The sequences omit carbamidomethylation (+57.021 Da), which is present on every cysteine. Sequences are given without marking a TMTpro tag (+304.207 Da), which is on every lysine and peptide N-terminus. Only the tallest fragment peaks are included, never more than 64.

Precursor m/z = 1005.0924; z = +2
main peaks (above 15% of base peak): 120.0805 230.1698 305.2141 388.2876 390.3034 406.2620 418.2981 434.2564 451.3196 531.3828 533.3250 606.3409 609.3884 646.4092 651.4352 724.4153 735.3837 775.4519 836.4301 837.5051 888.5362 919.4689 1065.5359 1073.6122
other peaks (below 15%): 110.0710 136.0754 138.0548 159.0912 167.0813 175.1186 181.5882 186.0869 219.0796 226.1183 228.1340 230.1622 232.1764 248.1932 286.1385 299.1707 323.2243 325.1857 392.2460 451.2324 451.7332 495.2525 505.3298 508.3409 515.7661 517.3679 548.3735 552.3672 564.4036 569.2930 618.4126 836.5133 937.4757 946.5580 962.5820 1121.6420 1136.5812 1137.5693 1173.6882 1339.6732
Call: EVLELGQVLDTGK
How sure: 99%
Other possibilities: none close
Formula: C77[13C]14H155N17[15N]4O28; Mass error: +0.0 ppm; Matched intensity: 42%; Bond coverage: 11 of 12; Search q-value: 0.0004; Precursor neutral mass: 2008.170 Da; Residues the ladder does not order: G6-Q7
Interpreted peaks: y1 = 451.3196 | y2 = 508.3409 | y3 = 609.3884 | y4 = 724.4153 | y5 = 837.5051 | y8 = 1121.6420 | b1 = 434.2564 | b2 = 533.3250 | b3 = 646.4092 | b4 = 775.4519 | b5 = 888.5362 | b7 = 1073.6122 | a1 = 406.2620 | a2 = 505.3298 | a3 = 618.4126 | int(LGQ) = 299.1707 | cleaved tag = 305.2141
Another precursor seems to contribute: SVDETTQAM[Oxidation]AFDGIIFQGQSLK [z=3] - y2 = 564.4036 | b3 = 606.3409 | y3 = 651.4352 | b4 = 735.3837 | b5 = 836.4301 | y5 = 836.5133 | b6 = 937.4757 | b7 = 1065.5359 | b8 = 1136.5812

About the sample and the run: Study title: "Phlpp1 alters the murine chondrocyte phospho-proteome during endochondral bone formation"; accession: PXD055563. Organism of origin: Mus musculus. The sample: material: chondrocytes; extract: total protein (unenriched); fraction: 04. Cleaved with trypsin. Instrument for these spectra: Orbitrap Fusion Lumos.